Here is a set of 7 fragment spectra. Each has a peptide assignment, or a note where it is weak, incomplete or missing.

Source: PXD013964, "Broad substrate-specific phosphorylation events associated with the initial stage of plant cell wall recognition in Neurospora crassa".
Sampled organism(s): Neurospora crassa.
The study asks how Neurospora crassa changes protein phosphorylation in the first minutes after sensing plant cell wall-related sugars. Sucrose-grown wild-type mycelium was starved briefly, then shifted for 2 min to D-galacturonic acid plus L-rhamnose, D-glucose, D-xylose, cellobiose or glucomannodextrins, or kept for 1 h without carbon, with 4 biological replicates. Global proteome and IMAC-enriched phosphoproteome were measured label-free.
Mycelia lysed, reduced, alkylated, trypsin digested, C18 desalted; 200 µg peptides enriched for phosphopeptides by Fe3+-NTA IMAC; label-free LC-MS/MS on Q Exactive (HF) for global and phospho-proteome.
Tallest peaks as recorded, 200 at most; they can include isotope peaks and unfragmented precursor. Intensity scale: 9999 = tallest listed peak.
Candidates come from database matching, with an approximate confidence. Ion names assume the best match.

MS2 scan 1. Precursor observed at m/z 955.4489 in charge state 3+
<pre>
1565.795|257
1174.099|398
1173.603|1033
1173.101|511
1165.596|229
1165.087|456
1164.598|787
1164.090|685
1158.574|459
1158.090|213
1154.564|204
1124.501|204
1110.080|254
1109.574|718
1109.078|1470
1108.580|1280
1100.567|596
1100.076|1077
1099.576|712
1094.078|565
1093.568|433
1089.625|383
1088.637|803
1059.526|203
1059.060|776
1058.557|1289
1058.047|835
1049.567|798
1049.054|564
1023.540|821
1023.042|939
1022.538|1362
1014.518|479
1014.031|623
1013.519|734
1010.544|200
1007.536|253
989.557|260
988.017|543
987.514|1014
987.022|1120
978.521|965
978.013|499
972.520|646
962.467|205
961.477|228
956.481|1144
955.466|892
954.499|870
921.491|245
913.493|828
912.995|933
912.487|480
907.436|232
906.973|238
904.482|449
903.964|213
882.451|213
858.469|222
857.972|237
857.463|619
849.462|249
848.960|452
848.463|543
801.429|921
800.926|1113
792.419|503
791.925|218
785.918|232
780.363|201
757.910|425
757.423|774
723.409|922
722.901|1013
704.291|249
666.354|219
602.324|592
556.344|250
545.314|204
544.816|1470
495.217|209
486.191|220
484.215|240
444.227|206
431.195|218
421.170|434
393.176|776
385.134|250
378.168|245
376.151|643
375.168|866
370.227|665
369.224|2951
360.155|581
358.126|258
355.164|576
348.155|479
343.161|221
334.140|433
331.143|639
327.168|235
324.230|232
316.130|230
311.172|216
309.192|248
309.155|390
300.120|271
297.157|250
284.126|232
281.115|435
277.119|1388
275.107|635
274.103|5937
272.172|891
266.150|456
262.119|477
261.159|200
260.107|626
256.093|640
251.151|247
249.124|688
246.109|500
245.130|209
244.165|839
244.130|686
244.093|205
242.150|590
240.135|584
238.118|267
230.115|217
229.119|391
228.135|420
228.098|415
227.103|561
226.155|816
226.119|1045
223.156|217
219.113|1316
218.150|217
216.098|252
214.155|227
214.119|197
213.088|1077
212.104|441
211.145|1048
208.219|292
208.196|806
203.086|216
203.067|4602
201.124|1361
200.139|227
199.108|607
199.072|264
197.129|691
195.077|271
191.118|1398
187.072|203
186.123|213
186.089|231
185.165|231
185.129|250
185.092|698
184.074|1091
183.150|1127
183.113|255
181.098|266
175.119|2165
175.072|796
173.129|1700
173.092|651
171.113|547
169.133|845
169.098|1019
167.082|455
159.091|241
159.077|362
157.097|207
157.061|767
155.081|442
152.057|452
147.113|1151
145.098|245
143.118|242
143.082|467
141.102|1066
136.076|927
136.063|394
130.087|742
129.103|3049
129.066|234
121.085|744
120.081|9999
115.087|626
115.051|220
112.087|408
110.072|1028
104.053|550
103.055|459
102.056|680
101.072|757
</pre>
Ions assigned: no ion series assigned
Leading candidate: unassigned

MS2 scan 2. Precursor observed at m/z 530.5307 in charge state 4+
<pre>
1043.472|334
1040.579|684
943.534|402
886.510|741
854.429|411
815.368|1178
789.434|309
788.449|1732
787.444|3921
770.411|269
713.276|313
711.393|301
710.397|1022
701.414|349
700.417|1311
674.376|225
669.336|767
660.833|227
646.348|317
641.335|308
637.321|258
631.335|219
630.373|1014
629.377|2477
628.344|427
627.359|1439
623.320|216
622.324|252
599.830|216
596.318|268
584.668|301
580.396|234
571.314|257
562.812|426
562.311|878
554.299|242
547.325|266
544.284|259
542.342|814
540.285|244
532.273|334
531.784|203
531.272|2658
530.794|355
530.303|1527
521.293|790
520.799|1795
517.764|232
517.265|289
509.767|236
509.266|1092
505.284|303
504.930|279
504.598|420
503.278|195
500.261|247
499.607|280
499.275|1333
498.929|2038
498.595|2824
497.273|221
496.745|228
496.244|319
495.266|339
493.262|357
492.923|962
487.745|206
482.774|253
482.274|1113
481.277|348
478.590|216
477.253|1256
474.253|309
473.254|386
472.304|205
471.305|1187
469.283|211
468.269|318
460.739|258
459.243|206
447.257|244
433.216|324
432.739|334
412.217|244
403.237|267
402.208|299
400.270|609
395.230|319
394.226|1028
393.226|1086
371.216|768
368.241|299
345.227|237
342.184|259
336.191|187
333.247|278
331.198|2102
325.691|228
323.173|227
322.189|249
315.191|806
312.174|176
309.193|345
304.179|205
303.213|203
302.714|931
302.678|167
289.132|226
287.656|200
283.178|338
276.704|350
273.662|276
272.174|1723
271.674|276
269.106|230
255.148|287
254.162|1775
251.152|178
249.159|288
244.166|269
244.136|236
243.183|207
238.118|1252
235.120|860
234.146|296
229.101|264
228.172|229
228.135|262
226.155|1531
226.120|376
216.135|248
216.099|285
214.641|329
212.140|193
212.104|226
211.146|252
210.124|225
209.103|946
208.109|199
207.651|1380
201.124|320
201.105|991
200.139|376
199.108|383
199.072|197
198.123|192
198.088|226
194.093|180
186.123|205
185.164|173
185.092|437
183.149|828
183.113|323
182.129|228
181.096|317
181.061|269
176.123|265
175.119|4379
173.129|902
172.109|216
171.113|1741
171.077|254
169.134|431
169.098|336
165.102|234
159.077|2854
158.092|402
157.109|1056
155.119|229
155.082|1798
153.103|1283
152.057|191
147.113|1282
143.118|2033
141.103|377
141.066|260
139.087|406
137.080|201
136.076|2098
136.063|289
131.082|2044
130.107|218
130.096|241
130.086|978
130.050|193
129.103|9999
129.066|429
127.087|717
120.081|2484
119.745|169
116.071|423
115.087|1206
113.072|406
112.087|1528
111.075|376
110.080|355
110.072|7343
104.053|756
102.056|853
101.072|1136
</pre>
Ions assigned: 175.119 [y1 +R]; 272.174 [y2 +P]; 400.270 [y3 +K]; 471.305 [y4 +A]; 542.342 [y5 +A]; 271.674 [y5^2+]; 629.377 [y6 +S]; 315.191 [y6^2+]; 700.417 [y7 +A]; 234.146 [y7^3+]; 787.444 [y8 +S]; 886.510 [y9 +V]; 943.534 [y10 +G]; 1040.579 [y11 +P]; 520.799 [y11^2+]; 159.077 [b2 +TG]; 517.265 [b6]; 770.411 [b8 +RP]; 157.109 [y1-H2O]; 158.092 [y1-NH3]; 254.162 [y2-H2O]; 255.148 [y2-NH3]; 562.311 [y12-H3PO4^2+]; 141.066 [b2-H2O]; 412.217 [b5-H2O]; 131.082 [a2]; 244.166 [a3]; 228.135 [internal-GLG]; 402.208 [internal-GTSR]; 469.283 [internal-SRPK]; 112.087 [imm R-NH3]; 176.123 [y1 isotope]; 472.304 [y4 isotope]; 521.293 [y11^2+ isotope]; 562.812 [y12-H3PO4^2+ isotope]; 630.373 [y6 isotope]; 701.414 [y7 isotope]; 788.449 [y8 isotope]
Leading candidate: TGLGTSRPKT(+79.97)PGVSASAAKPR (high, 90%); else TGLGTS(+79.97)RPKTPGVSASAAKPR (very low, 5%)
Modifications: phosphorylation on T10
Error: -0.5 ppm
Matched intensity: 28%
Bond coverage: 14 of 20

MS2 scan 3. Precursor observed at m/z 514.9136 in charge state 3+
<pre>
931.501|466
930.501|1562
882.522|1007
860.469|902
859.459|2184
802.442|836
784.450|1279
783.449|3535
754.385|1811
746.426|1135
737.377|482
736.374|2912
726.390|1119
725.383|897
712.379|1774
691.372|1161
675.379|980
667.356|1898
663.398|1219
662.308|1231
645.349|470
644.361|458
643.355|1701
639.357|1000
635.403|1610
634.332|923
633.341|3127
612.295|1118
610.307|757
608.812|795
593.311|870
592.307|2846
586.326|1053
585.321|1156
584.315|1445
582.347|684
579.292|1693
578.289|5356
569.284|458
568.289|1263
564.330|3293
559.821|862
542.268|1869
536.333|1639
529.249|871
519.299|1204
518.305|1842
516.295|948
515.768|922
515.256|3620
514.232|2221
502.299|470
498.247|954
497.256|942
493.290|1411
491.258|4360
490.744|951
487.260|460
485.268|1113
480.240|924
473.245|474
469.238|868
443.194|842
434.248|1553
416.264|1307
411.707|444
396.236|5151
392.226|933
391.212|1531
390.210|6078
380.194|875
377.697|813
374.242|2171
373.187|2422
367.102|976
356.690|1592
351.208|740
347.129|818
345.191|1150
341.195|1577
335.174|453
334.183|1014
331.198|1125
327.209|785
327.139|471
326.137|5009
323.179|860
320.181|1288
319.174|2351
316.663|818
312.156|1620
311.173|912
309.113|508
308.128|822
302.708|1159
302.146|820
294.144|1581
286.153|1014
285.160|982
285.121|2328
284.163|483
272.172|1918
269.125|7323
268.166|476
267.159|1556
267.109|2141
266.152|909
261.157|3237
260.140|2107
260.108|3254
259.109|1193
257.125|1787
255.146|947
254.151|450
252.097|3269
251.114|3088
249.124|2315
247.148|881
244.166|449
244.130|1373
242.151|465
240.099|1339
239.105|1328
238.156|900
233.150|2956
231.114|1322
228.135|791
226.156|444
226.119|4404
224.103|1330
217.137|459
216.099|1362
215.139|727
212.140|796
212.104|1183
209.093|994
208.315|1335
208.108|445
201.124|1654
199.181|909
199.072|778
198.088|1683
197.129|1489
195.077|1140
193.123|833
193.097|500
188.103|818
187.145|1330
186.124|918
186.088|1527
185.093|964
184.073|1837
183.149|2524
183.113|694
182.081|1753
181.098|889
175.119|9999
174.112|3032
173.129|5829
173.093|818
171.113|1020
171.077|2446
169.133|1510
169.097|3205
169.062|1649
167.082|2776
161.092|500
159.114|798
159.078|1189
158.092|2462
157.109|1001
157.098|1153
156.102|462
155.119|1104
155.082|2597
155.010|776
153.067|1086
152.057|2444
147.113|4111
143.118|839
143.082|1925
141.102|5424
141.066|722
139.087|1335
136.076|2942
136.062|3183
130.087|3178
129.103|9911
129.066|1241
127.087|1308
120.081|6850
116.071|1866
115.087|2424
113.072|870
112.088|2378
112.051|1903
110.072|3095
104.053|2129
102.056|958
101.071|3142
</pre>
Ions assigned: 175.119 [y1 +R]; 319.174 [y3 +GS]; 390.210 [y4 +A]; 491.258 [y5 +T]; 578.289 [y6 +S]; 691.372 [y7 +L]; 157.109 [y1-H2O]; 158.092 [y1-NH3]; 302.146 [y3-NH3]; 373.187 [y4-NH3]; 473.245 [y5-H2O]; 859.459 [y9-H2O]; 171.077 [b2-H3PO4]; 568.289 [b6-H3PO4]; 667.356 [b7-H3PO4]; 334.183 [b7-H3PO4^2+]; 754.385 [b8-H3PO4]; 377.697 [b8-H3PO4^2+]; 592.307 [b13-H3PO4^2+]; 112.088 [imm R-NH3]; 391.212 [y4 isotope]; 569.284 [b6-H3PO4 isotope]; 579.292 [y6 isotope]; 860.469 [y9-H2O isotope]
Leading candidate: S(+79.97)TRPGSVSLSTAGSR (low, 45%); else STRPGS(+79.97)VSLSTAGSR (very low, 25%); else STRPGSVS(+79.97)LSTAGSR (very low, 10%); else ST(+79.97)RPGSVSLSTAGSR (very low, 10%)

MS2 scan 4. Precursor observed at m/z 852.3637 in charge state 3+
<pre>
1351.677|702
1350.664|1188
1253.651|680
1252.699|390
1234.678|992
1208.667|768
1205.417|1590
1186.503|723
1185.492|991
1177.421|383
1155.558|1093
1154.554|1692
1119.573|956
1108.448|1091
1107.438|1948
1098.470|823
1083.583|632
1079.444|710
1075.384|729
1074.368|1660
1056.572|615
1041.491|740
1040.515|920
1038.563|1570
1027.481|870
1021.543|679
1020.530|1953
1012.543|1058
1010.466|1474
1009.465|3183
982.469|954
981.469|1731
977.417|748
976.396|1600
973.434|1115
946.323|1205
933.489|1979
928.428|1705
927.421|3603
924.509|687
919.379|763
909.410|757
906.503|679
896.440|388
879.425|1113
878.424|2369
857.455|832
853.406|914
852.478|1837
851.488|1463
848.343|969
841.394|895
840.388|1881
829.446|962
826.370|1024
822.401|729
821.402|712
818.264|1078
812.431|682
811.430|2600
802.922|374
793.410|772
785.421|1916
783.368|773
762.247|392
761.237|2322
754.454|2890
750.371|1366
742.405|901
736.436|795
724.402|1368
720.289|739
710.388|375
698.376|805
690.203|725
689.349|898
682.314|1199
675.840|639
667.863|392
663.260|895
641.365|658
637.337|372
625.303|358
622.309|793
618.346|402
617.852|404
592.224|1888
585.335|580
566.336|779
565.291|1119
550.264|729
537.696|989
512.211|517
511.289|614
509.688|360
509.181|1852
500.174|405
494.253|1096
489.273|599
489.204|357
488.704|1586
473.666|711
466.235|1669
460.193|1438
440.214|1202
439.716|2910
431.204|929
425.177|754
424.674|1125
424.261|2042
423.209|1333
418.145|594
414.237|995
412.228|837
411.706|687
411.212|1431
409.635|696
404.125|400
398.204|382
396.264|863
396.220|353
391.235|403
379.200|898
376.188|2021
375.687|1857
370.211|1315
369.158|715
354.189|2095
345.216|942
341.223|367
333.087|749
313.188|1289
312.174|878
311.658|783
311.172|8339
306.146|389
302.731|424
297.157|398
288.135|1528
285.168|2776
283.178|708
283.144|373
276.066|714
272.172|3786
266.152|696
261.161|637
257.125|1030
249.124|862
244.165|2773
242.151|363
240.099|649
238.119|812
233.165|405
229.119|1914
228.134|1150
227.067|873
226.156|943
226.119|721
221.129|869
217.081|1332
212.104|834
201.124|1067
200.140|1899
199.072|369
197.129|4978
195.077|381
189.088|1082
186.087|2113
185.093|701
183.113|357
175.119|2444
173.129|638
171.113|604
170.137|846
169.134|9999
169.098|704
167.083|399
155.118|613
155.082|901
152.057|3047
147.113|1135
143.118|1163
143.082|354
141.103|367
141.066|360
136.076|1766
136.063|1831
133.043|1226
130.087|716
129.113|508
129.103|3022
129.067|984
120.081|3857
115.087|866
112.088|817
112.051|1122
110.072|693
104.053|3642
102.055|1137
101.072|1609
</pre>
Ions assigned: 147.113 [y1 +K]; 244.165 [y2 +P]; 512.211 [y4 +TS(+79.97)]; 625.303 [y5 +L]; 682.314 [y6 +G]; 783.368 [y7 +T]; 840.388 [y8 +G]; 927.421 [y9 +S]; 1040.515 [y10 +L]; 1154.554 [y11 +N]; 1350.664 [y13 +PV]; 675.840 [y13^2+]; 285.168 [b2 +RQ]; 690.203 [b5 +S(+79.97)S(+79.97)A]; 761.237 [b6 +A]; 818.264 [b7 +G]; 409.635 [b7^2+]; 946.323 [b8 +Q]; 473.666 [b8^2+]; 509.181 [b9^2+ +A]; 1074.368 [b10 +G]; 537.696 [b10^2+]; 1205.417 [b11 +M]; 129.103 [y1-H2O]; 130.087 [y1-NH3]; 226.156 [y2-H2O]; 313.188 [y3-H3PO4]; 414.237 [y4-H3PO4]; 742.405 [y8-H3PO4]; 829.446 [y9-H3PO4]; 909.410 [y9-H2O]; 1056.572 [y11-H3PO4]; 1252.699 [y13-H3PO4]; 354.189 [b3-H3PO4]; 592.224 [b5-H3PO4]; 663.260 [b6-H3PO4]; 720.289 [b7-H3PO4]; 848.343 [b8-H3PO4]; 424.674 [b8-H3PO4^2+]; 919.379 [b9-H3PO4]; 460.193 [b9-H3PO4^2+]; 500.174 [b9-H2O^2+]; 976.396 [b10-H3PO4]; 488.704 [b10-H3PO4^2+]; 1107.438 [b11-H3PO4]; 973.434 [b20-H3PO4^2+]; 129.113 [a1]; 1177.421 [a11]; 257.125 [internal-AGQ]; 311.172 [internal-PVN]; 424.261 [internal-PVNL]; 511.289 [internal-PVNLS]; 101.072 [imm Q]; 104.053 [imm M]; 112.088 [imm R-NH3]; 312.174 [internal-PVN isotope]; 425.177 [b8-H3PO4^2+ isotope]; 489.204 [b10-H3PO4^2+ isotope]; 509.688 [b9^2+ isotope]; 762.247 [b6 isotope]; 841.394 [y8 isotope]; 928.428 [y9 isotope]; 1075.384 [b10 isotope]; 1108.448 [b11-H3PO4 isotope]; 1155.558 [y11 isotope]; 1351.677 [y13 isotope]
Leading candidate: RQS(+79.97)S(+79.97)AAGQAGMPVNLSGTGLTS(+79.97)PK (high, 95%)
Modifications: phosphorylation on S3, phosphorylation on S4 and phosphorylation on S22
Error: +0.1 ppm
Matched intensity: 36%
Bond coverage: 18 of 23

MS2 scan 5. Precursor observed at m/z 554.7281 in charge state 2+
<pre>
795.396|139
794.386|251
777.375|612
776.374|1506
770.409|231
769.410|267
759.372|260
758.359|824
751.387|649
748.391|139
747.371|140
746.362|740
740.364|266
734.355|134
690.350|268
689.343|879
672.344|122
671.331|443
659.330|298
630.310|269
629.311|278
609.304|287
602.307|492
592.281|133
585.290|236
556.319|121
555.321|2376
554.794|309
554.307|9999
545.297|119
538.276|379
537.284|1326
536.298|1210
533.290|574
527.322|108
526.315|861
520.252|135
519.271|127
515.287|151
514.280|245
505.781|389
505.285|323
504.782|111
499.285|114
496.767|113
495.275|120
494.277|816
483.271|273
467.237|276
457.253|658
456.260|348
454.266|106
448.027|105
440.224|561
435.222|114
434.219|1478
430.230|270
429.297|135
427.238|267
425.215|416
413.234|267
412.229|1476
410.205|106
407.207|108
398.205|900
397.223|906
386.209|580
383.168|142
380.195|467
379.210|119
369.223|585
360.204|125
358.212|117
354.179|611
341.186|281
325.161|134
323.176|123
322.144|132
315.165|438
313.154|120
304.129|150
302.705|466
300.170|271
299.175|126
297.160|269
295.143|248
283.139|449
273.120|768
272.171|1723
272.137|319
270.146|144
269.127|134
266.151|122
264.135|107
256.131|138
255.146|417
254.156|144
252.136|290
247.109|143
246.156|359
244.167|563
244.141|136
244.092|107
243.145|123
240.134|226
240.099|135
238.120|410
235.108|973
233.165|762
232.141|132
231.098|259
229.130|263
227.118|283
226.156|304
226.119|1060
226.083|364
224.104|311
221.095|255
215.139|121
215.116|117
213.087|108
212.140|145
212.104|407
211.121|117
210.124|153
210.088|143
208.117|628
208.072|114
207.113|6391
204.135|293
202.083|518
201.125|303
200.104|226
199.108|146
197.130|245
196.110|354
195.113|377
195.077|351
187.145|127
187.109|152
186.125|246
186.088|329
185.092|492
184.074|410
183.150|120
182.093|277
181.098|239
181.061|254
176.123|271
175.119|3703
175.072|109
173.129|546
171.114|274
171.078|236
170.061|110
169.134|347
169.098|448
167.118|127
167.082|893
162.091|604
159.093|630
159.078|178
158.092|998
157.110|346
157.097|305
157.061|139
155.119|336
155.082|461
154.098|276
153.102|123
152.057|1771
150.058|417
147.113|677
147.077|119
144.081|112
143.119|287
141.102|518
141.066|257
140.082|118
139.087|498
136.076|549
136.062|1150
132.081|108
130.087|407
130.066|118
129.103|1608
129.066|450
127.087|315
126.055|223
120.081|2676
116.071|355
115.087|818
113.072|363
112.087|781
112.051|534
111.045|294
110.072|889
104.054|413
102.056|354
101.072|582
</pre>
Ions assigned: 175.119 [y1 +R]; 246.156 [y2 +A]; 434.219 [y4 +GM]; 533.290 [y5 +V]; 235.108 [b2 +SF]; 322.144 [b3 +S]; 157.110 [y1-H2O]; 158.092 [y1-NH3]; 229.130 [y2-NH3]; 602.307 [y6-H3PO4]; 689.343 [y7-H3PO4]; 776.374 [y8-H3PO4]; 304.129 [b3-H2O]; 207.113 [a2]; 104.054 [imm M]; 112.087 [imm R-NH3]; 120.081 [imm F]; 176.123 [y1 isotope]; 208.117 [a2 isotope]; 435.222 [y4 isotope]; 690.350 [y7-H3PO4 isotope]; 777.375 [y8-H3PO4 isotope]
Leading candidate: SFSSS(+79.97)VGMAR (moderate, 75%); else SFSS(+79.97)SVGMAR (very low, 20%)

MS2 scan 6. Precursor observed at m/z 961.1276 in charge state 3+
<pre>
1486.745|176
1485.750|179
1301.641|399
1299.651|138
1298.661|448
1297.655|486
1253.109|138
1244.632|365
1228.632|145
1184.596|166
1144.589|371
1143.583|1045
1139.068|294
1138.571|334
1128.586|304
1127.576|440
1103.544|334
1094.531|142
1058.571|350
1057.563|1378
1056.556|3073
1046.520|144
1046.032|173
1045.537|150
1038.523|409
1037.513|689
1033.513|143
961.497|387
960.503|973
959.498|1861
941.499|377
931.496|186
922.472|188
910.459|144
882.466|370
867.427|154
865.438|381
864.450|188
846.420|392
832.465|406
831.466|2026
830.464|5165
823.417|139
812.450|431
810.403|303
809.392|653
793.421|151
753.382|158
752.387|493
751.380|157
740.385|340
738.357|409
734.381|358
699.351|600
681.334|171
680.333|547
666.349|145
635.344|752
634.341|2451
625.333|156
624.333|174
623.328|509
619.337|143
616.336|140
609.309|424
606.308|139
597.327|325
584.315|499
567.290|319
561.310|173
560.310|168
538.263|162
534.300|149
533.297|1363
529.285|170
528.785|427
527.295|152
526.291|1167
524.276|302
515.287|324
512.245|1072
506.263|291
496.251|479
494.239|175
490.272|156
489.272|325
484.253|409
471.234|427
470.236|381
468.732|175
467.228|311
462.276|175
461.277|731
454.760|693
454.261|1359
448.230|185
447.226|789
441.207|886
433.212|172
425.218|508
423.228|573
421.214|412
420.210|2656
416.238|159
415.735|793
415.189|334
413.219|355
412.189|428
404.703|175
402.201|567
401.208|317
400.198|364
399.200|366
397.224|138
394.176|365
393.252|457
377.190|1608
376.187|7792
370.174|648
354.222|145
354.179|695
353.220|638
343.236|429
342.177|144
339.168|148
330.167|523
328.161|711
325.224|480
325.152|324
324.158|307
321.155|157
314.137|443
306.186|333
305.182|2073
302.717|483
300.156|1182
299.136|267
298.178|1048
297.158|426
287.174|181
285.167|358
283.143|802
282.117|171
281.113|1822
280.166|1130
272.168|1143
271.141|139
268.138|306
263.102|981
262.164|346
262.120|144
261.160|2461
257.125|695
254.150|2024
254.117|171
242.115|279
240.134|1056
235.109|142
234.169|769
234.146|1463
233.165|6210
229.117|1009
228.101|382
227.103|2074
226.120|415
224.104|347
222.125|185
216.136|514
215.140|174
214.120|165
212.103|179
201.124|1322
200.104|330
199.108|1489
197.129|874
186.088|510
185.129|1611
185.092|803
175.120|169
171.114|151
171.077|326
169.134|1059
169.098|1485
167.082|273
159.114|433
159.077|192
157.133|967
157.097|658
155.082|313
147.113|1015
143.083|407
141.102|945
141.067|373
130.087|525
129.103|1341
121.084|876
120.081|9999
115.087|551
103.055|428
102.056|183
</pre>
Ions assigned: no ion series assigned
Leading candidate: not identified

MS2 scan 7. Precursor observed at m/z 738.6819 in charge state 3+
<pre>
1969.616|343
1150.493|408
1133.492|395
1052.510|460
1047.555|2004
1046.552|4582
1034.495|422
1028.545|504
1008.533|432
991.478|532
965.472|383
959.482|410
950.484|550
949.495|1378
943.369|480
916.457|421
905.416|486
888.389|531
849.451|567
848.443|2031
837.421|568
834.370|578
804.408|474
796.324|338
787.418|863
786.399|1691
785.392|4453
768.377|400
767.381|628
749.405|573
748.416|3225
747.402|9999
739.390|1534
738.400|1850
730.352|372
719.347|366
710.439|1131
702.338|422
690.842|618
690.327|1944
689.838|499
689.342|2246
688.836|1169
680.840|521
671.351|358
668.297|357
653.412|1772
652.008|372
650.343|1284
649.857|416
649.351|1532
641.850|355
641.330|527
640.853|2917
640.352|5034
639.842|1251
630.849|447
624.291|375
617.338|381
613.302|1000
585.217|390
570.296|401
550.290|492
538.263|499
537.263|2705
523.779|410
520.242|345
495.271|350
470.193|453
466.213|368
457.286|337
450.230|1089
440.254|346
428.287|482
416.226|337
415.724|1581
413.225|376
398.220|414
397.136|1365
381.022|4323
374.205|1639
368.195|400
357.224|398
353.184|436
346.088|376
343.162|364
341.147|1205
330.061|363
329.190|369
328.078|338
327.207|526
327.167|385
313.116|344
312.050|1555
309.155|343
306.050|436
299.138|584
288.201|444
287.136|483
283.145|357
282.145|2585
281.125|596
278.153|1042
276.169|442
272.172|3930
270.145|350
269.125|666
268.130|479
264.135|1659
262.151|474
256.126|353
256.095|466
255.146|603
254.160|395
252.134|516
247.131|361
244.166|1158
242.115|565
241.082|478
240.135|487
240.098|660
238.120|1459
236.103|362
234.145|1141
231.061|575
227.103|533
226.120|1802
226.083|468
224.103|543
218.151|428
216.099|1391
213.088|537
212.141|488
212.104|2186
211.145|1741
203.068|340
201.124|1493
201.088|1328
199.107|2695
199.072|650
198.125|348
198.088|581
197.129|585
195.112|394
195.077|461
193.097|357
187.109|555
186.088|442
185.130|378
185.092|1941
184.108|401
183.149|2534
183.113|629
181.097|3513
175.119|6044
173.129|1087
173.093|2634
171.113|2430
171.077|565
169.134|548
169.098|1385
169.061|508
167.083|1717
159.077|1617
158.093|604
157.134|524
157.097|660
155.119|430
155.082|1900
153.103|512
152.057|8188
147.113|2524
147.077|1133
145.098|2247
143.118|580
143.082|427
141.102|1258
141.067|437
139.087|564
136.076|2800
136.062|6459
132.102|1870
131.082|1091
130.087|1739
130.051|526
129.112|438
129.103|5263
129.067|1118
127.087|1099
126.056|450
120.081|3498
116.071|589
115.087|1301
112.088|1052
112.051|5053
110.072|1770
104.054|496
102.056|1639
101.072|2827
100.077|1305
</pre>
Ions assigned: 175.119 [y1 +R]; 262.151 [y2 +S]; 450.230 [y4 +ST]; 537.263 [y5 +S]; 650.343 [y6 +L]; 747.402 [y7 +P]; 374.205 [y7^2+]; 848.443 [y8 +T]; 949.495 [y9 +T]; 1046.552 [y10 +P]; 523.779 [y10^2+]; 173.093 [b2 +AT]; 287.136 [b3 +N]; 158.093 [y1-NH3]; 520.242 [y5-NH3]; 415.724 [y8-H2O^2+]; 1028.545 [y10-H2O]; 905.416 [y17-NH3^2+]; 155.082 [b2-H2O]; 343.162 [b7-NH3^2+]; 785.392 [b8-H3PO4]; 1150.493 [b11-H2O]; 145.098 [a2]; 416.226 [internal-TGRT]; 112.088 [imm R-NH3]; 129.112 [imm R]; 538.263 [y5 isotope]; 748.416 [y7 isotope]; 786.399 [b8-H3PO4 isotope]; 849.451 [y8 isotope]; 950.484 [y9 isotope]; 1047.555 [y10 isotope]
Leading candidate: ATNTGRTT(+79.97)PSTPTTPLSSTSR (low, 50%); else ATNTGRT(+79.97)TPSTPTTPLSSTSR (very low, 10%); else ATNT(+79.97)GRTTPSTPTTPLSSTSR (very low, 10%); else ATNTGRTTPST(+79.97)PTTPLSSTSR (very low, 10%)